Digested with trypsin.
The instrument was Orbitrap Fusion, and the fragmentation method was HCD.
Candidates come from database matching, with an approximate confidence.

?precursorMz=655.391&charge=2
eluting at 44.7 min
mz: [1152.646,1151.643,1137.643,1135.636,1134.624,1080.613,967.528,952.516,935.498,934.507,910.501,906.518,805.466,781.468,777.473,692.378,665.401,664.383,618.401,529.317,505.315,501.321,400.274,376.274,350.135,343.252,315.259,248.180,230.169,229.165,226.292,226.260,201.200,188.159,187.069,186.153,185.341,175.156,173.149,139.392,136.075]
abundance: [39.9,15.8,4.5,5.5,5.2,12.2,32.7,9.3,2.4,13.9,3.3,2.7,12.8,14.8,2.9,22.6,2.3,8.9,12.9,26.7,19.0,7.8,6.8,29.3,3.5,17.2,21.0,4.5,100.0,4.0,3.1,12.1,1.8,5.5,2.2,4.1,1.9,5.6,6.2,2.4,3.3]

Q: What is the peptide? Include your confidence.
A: [TMT6plex]-IGEYLEK[TMT6plex] (firm, 99%)

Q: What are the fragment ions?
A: 136.075 imm(Y); 187.069 int GE; 230.169 cleaved tag; 315.259 a1; 343.252 b1; 350.135 int GEY; 376.274 y1; 400.274 b2; 501.321 a3; 505.315 y2; 529.317 b3; 618.401 y3; 664.383 a4; 692.378 b4; 777.473 a5; 781.468 y4; 805.466 b5; 910.501 y5; 934.507 b6; 967.528 y6

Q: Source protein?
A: Cullin-associated NEDD8-dissociated protein 1 (CAND1, Q86VP6), residues 249 to 255.

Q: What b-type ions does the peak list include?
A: b1, b2, b3, b4, b5 and b6.

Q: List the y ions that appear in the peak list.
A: y1, y2, y3, y4, y5 and y6.

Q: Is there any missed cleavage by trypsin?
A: There are none.